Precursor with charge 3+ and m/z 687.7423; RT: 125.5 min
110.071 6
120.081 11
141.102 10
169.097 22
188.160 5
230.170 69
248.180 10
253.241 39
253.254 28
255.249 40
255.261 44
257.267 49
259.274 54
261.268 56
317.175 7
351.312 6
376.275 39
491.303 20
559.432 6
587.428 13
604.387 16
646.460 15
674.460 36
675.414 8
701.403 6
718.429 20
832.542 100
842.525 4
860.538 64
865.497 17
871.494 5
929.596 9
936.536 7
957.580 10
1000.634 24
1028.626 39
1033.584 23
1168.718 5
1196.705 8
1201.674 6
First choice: (tmt)-K(tmt)SWPAPAFNLDK(tmt)
ID confidence: confident, 99%
Molecular formula: C89[13C]12H156N19[15N]3O23
Calculated monoisotopic mass: 2060.2027 Da
Precursor error: +1.1 ppm
Backbone bonds with an ion: 10 of 11
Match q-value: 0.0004
Taxon: Mytilus galloprovincialis
Neutral mass: 2060.205 Da
Stretches of unproven order: P4-A5
Ion assignments:
mz,ion
120.081,immonium F
141.102,PA-CO internal
169.097,PA internal
230.170,intact tag
376.275,y1
491.303,y2
559.432,a1
587.428,b1
604.387,y3
646.460,a2
674.460,b2
701.403,y4-NH3
718.429,y4
832.542,a3
842.525,b3-H2O
860.538,b3
865.497,y5
936.536,y6
1000.634,a5
1028.626,b5
1033.584,y7
1201.674,y9

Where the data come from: Sample from Mytilus galloprovincialis. Sample details: material: oocytes; multiplexed conditions: seawater control, DMSO 1.5 M, ethylene glycol 1.5 M, each cryoprotectant with flash freezing or monitored slow freezing; fraction: 8. Proteolysis: trypsin. MS/MS acquired on LTQ Orbitrap Elite.